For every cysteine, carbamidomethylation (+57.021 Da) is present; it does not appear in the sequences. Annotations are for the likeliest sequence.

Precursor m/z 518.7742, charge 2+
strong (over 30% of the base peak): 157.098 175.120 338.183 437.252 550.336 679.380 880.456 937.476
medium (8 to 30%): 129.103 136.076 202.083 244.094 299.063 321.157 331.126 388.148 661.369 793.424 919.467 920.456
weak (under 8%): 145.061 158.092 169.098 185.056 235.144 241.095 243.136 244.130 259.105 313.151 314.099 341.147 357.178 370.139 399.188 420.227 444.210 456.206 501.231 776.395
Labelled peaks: y1+ +R at 175.120; y2+ +Y at 338.183; y3+ +V at 437.252; y4+ +L at 550.336; y5+ +E at 679.380; y6+ +N at 793.424; y7+ +S at 880.456; y8+ +G at 937.476; b2+ +VG at 157.098; b3+ +S at 244.130; y1-NH3+ at 158.092; y2-NH3+ at 321.157; y3-NH3+ at 420.227; y5-H2O+ at 661.369; y6-NH3+ at 776.395; y8-H2O+ at 919.467; y8-NH3+ at 920.456; b4-NH3+ at 341.147; a2+ at 129.103; internal GS at 145.061; internal SN at 202.083; internal GSN-H2O at 241.095; internal EL at 243.136; internal NE at 244.094; internal GSN at 259.105; internal SNE at 331.126; internal NEL at 357.178; internal GSNE at 388.148; internal SNEL at 444.210; Imm-Y at 136.076
Proposed peptides:
* VGSNELVYR	99%
Elemental formula: C45H73N13O15
Intensity explained: 91%
Backbone bonds with an ion: 8 of 8
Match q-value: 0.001
Neutral mass: 1035.534 Da

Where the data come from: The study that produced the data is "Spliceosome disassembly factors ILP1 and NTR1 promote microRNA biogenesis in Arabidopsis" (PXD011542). Sample organism: Arabidopsis thaliana. Conditions of this sample: material: flowers; genotype: ILP1-GFP transgenic; treatment: pull-down with ILP1-GFP bait; extract: GFP-Trap immunoprecipitate. The protease here was trypsin. The instrument in this experiment was LTQ Orbitrap Elite; ions were fragmented by HCD.